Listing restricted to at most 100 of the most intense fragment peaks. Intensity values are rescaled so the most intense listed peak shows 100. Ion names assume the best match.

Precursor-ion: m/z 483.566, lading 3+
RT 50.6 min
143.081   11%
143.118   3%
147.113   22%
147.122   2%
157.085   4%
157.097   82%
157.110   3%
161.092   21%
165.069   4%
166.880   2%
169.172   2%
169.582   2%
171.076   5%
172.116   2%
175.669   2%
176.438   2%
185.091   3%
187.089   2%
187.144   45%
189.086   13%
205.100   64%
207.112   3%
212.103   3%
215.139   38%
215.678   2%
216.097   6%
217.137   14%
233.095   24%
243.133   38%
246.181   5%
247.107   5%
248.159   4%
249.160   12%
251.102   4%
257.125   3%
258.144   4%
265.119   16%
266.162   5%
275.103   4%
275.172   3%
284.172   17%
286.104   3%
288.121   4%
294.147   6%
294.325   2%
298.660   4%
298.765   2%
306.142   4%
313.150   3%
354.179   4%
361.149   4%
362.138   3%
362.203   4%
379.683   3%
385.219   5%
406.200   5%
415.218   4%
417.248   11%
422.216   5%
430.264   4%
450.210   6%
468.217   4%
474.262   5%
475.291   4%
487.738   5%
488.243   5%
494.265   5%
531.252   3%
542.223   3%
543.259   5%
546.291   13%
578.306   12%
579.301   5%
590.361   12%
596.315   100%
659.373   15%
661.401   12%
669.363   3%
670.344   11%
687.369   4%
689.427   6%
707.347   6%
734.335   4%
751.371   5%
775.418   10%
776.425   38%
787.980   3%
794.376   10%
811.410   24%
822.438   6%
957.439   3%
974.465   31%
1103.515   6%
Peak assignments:
147.113 → y1 +K
284.172 → y2 +H
385.219 → y3 +T
596.315 → y5 +PN
298.660 → y5^2+
811.410 → y7 +SQ
406.200 → y7^2+
974.465 → y8 +Y
487.738 → y8^2+
1103.515 → y9 +E
233.095 → b2 +TM
266.162 → y2-18
578.306 → y5-18
707.347 → y6-17
354.179 → y6-17^2+
794.376 → y7-17
957.439 → y8-17
543.259 → y9-18^2+
205.100 → a2
313.150 → int. SQP
450.210 → int. PNTH
488.243 → y8^2+ M+1
First choice: TMIEYSQPNTHK
Reliability: 99%
Formula: C62H97N17O21S
Theoretical neutral mass: 1447.6766 Da
Explained intensity: 38%
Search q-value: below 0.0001
Order not shown by the fragments: T1-M2, S6-Q7, P8-N9

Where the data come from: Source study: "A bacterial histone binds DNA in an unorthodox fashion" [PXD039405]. Sample conditions: organism: Bdellovibrio bacteriovorus; material: cells; extract: whole cell extract; method: Q Exactive, HCD, 120 min gradient. Proteolytic enzyme: trypsin. Fragmentation by HCD.